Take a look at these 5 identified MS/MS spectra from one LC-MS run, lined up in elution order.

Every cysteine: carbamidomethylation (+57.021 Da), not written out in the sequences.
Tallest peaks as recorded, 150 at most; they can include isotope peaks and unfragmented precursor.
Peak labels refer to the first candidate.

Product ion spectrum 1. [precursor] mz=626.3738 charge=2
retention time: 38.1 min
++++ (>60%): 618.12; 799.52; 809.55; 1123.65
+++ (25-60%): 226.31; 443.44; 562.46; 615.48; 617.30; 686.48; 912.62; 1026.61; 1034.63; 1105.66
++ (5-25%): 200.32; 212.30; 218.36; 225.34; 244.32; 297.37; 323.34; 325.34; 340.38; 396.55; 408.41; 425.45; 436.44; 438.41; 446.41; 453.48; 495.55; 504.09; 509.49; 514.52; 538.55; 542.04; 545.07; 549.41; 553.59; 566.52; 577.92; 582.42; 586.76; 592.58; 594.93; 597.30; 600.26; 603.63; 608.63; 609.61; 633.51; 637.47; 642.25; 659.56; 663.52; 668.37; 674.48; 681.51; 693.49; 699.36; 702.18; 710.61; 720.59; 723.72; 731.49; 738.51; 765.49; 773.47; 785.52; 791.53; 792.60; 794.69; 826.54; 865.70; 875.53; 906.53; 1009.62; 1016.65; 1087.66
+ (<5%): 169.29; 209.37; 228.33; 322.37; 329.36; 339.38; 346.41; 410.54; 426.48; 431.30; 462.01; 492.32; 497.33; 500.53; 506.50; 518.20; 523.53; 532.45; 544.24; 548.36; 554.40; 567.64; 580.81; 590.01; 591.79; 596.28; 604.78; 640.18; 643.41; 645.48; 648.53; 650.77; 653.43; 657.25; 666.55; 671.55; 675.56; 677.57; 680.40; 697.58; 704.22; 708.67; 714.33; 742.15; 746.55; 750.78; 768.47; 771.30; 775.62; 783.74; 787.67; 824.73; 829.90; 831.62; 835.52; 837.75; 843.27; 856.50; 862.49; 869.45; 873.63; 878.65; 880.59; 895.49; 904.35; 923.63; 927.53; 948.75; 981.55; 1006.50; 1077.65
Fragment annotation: 218.36 is y2 +AK | 346.41 is y3 +Q | 443.44 is y4 +P | 514.52 is y5 +A | 615.48 is y6 +T | 686.48 is y7 +A | 799.52 is y8 +L | 912.62 is y9 +I | 1026.61 is y10 +N | 1123.65 is y11 +P | 562.46 is y11 2+ | 226.31 is b2 +KP | 340.38 is b3 +N | 453.48 is b4 +I | 566.52 is b5 +L | 637.47 is b6 +A | 738.51 is b7 +T | 809.55 is b8 +A | 906.53 is b9 +P | 1034.63 is b10 +Q | 1105.66 is b11 +A | 1009.62 is y10-NH3 | 323.34 is b3-NH3 | 548.36 is b5-H2O | 549.41 is b5-NH3 | 720.59 is b7-H2O | 791.53 is b8-H2O | 1016.65 is b10-H2O | 1087.66 is b11-H2O | 538.55 is a5 | 425.45 is a4 or y4-H2O | 553.59 is b11 2+ or y11-H2O 2+ | 617.30 is precursor-H2O 2+ | 567.64 is b5 isotope
Top hit: KPNILATAPQAK (high, 99%)
Formula: C56H98N16O16 | Calculated monoisotopic mass: 1250.7347 Da | Share of listed intensity explained: 52% | Cleavages seen: 11 of 11 | Measured neutral mass: 1250.733 Da | Stretches of unproven order: none

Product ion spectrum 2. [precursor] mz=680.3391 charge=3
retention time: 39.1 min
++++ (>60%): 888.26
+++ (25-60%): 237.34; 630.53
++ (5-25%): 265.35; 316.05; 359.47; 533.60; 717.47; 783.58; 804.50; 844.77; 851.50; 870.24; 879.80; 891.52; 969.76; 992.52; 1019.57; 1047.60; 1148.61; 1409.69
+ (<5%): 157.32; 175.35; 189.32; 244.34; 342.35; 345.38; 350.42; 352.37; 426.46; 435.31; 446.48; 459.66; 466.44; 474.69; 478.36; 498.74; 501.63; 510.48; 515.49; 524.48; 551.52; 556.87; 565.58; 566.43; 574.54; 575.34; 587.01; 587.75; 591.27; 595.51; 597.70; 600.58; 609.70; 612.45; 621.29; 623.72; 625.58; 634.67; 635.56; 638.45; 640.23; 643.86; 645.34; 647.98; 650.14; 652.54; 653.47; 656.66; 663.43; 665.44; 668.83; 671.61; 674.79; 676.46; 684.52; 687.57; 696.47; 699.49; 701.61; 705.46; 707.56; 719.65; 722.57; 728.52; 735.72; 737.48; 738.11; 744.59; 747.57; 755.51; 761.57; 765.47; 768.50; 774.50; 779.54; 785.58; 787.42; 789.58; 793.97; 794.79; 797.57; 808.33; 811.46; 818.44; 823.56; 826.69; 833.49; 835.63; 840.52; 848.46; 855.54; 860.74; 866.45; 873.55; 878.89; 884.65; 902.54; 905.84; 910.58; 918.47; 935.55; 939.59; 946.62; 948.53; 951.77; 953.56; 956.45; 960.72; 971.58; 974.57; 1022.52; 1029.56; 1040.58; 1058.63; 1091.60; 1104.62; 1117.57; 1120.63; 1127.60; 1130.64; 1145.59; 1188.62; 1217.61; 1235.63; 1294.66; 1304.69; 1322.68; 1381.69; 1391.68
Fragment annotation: 533.60 is y5 | 630.53 is y6 +P | 316.05 is y6 2+ | 717.47 is y7 +S | 804.50 is y8 +S | 891.52 is y9 +S | 992.52 is y10 +T | 1091.60 is y11 +V | 1188.62 is y12 +P | 737.48 is y14 2+ +RE | 793.97 is y15 2+ +L | 844.77 is y16 2+ +T | 888.26 is y17 2+ +S | 969.76 is y18 2+ +Y | 265.35 is b2 +TY | 722.57 is b6 | 851.50 is b7 +E | 948.53 is b8 +P | 1047.60 is b9 +V | 1148.61 is b10 +T | 1235.63 is b11 +S | 1322.68 is b12 +S | 1409.69 is b13 +S | 797.57 is b15 2+ +PS | 612.45 is y6-H2O | 237.34 is a2
Top hit: TYSTLREPVTSSSPSSPSR (high, 99%)
Formula: C85H139N25O33 | Calculated monoisotopic mass: 2037.9967 Da | Share of listed intensity explained: 56% | Cleavages seen: 15 of 18 | Measured neutral mass: 2037.995 Da | Stretches of unproven order: S16-R19

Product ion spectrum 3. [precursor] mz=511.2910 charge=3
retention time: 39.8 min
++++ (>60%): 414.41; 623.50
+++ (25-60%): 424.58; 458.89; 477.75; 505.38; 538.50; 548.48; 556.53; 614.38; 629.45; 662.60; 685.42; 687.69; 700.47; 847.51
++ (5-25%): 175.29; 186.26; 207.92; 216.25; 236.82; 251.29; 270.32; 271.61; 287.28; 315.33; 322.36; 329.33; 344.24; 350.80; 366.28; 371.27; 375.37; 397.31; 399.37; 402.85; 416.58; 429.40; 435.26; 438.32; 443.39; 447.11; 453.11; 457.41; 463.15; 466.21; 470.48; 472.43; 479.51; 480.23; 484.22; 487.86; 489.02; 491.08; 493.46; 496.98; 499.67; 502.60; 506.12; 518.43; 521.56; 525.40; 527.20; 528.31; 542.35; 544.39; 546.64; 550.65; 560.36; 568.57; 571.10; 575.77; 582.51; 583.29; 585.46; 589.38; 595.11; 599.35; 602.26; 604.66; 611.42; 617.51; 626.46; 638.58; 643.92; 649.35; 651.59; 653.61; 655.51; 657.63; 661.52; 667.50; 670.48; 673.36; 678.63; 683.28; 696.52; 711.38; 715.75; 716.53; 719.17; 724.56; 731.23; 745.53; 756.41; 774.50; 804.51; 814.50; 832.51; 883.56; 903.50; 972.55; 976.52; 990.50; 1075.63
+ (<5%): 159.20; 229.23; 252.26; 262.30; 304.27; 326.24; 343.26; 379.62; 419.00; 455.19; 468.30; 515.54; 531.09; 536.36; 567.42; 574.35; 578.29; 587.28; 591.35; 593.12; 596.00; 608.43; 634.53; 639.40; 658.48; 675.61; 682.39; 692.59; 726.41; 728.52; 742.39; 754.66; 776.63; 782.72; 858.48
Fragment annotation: 175.29 is y1 +R | 414.41 is y4 +PAA | 207.92 is y4 2+ | 542.35 is y5 +K | 629.45 is y6 +S | 700.47 is y7 +A | 350.80 is y7 2+ | 847.51 is y8 +F | 424.58 is y8 2+ | 976.52 is y9 +E | 489.02 is y9 2+ | 1075.63 is y10 +V | 538.50 is y10 2+ | 595.11 is y11 2+ +I | 623.50 is y12 2+ +G | 687.69 is y13 2+ +K | 458.89 is y13 3+ | 477.75 is y14 3+ +G | 287.28 is b3 +TGK | 344.24 is b4 +G | 457.41 is b5 +I | 556.53 is b6 +V | 685.42 is b7 +E | 832.51 is b8 +F | 903.50 is b9 +A | 990.50 is b10 +S | 611.42 is y6-H2O | 505.38 is precursor-H2O 3+
Top hit: TGKGIVEFASKPAAR (high, 99%)
Formula: C68H114N20O20 | Calculated monoisotopic mass: 1530.8518 Da | Share of listed intensity explained: 47% | Cleavages seen: 12 of 14 | Measured neutral mass: 1530.851 Da | Stretches of unproven order: P12-A14

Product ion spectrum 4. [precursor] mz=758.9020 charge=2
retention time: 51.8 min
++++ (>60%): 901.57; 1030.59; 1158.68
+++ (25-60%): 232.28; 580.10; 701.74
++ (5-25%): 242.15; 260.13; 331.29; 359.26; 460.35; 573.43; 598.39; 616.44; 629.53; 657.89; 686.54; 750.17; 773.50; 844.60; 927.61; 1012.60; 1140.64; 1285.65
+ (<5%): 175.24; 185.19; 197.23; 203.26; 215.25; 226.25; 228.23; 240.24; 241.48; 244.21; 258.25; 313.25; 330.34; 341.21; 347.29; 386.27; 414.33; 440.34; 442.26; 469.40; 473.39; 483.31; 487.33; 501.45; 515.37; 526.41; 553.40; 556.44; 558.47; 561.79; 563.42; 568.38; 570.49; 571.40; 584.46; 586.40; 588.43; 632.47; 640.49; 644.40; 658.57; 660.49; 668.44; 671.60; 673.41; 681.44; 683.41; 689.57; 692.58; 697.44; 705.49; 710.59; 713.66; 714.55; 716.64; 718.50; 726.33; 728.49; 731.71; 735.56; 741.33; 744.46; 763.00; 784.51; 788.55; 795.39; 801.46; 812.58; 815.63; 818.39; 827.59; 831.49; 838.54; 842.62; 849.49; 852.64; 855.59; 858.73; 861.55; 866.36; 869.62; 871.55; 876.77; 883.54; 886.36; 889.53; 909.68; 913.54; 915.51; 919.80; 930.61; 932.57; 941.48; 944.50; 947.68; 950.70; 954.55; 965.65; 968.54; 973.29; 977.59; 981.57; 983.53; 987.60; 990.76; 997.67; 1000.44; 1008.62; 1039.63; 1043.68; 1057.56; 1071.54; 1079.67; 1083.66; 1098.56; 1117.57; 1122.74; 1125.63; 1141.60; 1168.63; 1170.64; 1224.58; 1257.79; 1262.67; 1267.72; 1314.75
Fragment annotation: 232.28 is y2 +GR | 347.29 is y3 +D | 460.35 is y4 +L | 573.43 is y5 +L | 686.54 is y6 +L | 773.50 is y7 +S | 844.60 is y8 +A | 901.57 is y9 +G | 1030.59 is y10 +E | 1158.68 is y11 +K | 580.10 is y11 2+ | 701.74 is y14 2+ +SGV | 260.13 is b3 +DSG | 359.26 is b4 +V | 487.33 is b5 +K | 616.44 is b6 +E | 673.41 is b7 +G | 744.46 is b8 +A | 831.49 is b9 +S | 944.50 is b10 +L | 1057.56 is b11 +L | 1170.64 is b12 +L | 1285.65 is b13 +D | 556.44 is y5-NH3 | 827.59 is y8-NH3 | 883.54 is y9-H2O | 1012.60 is y10-H2O | 185.19 is b2-H2O | 242.15 is b3-H2O | 469.40 is b5-H2O | 598.39 is b6-H2O | 927.61 is b10-NH3 | 1039.63 is b11-H2O | 1267.72 is b13-H2O | 331.29 is a4 | 588.43 is a6 | 750.17 is precursor-H2O 2+
Top hit: DSGVKEGASLLLDGR (high, 99%)
Formula: C63H109N19O24 | Calculated monoisotopic mass: 1515.7893 Da | Share of listed intensity explained: 67% | Cleavages seen: 12 of 14 | Measured neutral mass: 1515.789 Da | Stretches of unproven order: S2-G3, G14-R15

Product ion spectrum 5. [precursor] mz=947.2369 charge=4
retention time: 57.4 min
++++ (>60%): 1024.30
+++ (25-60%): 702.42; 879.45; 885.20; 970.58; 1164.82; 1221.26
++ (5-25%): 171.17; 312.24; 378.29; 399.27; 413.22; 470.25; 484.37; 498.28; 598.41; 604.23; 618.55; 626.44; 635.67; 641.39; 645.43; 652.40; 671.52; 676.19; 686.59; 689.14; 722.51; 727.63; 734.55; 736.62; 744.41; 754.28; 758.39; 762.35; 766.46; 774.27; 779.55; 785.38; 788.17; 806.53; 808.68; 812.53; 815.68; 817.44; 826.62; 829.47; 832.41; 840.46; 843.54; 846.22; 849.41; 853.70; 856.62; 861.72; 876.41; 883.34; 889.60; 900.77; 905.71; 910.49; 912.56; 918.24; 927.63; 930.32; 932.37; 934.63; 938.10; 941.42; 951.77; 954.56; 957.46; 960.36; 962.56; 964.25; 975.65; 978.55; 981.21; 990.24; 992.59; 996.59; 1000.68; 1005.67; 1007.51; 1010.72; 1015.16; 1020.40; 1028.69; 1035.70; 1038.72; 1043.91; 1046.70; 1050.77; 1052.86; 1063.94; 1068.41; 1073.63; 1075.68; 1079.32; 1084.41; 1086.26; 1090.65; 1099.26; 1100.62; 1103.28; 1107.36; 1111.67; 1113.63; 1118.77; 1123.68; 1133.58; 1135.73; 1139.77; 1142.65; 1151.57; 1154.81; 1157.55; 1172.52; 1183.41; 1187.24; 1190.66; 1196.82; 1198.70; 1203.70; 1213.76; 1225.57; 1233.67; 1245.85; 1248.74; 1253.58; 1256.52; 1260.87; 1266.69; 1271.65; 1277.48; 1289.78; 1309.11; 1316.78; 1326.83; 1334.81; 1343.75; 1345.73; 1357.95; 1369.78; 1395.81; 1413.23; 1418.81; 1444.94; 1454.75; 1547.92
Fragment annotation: 378.29 is y3 +CAK | 702.42 is y7 | 849.41 is y8 +F | 962.56 is y9 +L | 1090.65 is y10 +K | 1289.78 is y12 +AK | 1418.81 is y13 +E | 1547.92 is y14 +E | 932.37 is y17 2+ +LSD | 975.65 is y18 2+ +S | 1024.30 is y19 2+ +P | 1395.81 is y26 2+ | 171.17 is b2 +VA | 918.24 is b17 2+ | 879.45 is b8-H2O | 832.41 is y8-NH3 or y15 2+
Top hit: VATPVDWKPGDEVMVLPSLSDEEAKKLFPGGICAK with an M+2 precursor (fairly high, 90%)
Formula: C170H271N41O52S2 | Calculated monoisotopic mass: 3782.9263 Da | Share of listed intensity explained: 17% | Cleavages seen: 13 of 34 | Measured neutral mass: 3784.918 Da (M+2 peak) | Stretches of unproven order: V1-A2, T3-P9, G10-L16, L19-D21, A24-K25, P29-I32, C33-K35

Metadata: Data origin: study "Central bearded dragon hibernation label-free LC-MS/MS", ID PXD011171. Material from Pogona vitticeps was analysed. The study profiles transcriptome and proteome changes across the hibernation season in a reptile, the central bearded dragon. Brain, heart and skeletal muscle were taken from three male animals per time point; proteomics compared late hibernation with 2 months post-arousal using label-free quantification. Tissue homogenized in RIPA buffer with protease inhibitors, trypsin digestion, nanoLC C18 60 min gradient, Orbitrap Fusion Lumos positive DDA, HCD with ion-trap MS2, label-free quantification, Mascot search. Protease for the digest: trypsin. Mass spectrometer used: Orbitrap Fusion Lumos. Low-resolution MS/MS; allow 0.5 m/z on fragment masses.